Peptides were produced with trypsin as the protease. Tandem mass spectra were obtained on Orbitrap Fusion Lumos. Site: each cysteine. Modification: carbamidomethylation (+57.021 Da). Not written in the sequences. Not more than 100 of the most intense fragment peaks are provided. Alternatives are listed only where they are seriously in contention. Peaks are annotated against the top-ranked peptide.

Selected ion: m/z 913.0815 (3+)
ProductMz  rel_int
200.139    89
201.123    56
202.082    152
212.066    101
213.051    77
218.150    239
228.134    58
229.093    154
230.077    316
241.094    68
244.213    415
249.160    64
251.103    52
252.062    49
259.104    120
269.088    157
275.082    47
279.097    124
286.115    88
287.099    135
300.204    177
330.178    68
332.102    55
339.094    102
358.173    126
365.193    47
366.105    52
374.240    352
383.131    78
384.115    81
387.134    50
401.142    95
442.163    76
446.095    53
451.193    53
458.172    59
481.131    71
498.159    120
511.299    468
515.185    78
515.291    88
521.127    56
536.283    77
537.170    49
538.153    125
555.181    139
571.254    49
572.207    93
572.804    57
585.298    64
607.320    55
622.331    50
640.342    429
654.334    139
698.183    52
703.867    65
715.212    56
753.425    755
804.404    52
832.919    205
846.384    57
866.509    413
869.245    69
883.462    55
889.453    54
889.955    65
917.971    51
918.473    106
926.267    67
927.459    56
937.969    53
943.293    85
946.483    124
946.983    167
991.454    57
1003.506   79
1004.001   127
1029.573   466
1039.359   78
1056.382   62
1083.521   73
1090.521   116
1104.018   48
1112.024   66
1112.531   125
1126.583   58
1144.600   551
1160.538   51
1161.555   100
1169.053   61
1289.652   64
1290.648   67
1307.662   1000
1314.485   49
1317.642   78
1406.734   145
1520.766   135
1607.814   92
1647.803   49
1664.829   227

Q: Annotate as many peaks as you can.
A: y2 at 218.150, y4 at 374.240, y5 at 511.299, y6 at 640.342, y7 at 753.425, y8 at 866.509, y9 at 1029.573, y9++ at 515.291, y10 at 1144.600, y10++ at 572.804, y11 at 1307.662, y11++ at 654.334, y12 at 1406.734, y12++ at 703.867, y13 at 1520.766, y14 at 1607.814, y14++ at 804.404, y15 at 1664.829, y15++ at 832.919, y16++ at 889.453, y17++ at 917.971, y18++ at 946.483, y19++ at 1003.506, y20++ at 1083.521, y21++ at 1112.024, y22++ at 1169.053, b2 at 230.077, b3 at 287.099, b4 at 401.142, b5 at 515.185, b6 at 572.207, y2-H2O at 200.139, y2-NH3 at 201.123, y6-H2O at 622.331, y10-H2O at 1126.583, y11-H2O at 1289.652, y11-NH3 at 1290.648, y15-NH3 at 1647.803, y18-NH3++ at 937.969, y22-NH3++ at 1160.538, b2-H2O at 212.066, b2-NH3 at 213.051, b3-H2O at 269.088, b4-H2O at 383.131, b4-NH3 at 384.115, b5-NH3 at 498.159, b6-NH3 at 555.181, b7-NH3 at 715.212, b10-NH3 at 943.293, b11-NH3 at 1056.382, b14-NH3 at 1314.485, a2 at 202.082, a3 at 259.104, internal GGL at 228.134, internal NN at 229.093, internal YD-CO at 251.103, internal CN at 275.082, internal YD at 279.097, internal NGN at 286.115, internal NGC at 332.102, internal GSNV at 358.173, internal HGVA at 365.193, internal YDY at 442.163, y16++ iso1 at 889.955, y17++ iso1 at 918.473, y18++ iso1 at 946.983, y19++ iso1 at 1004.001, y21++ iso1 at 1112.531

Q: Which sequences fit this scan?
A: DNGNNGCNGGLGSNVYDYIIEHGVAK
Match probability: 0.99

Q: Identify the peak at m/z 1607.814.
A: Peak at m/z 1607.814, assigned y14: the last 14 residues (SNVYDYIIEHGVAK), charge 1+.

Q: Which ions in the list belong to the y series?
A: y2, y4, y5, y6, y7, y8, y9, y10, y11, y12, y13, y14, y15, y16, y17, y18, y19, y20, y21 and y22.

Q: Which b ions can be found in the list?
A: b2, b3, b4, b5 and b6.

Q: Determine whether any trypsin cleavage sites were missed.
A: It has none.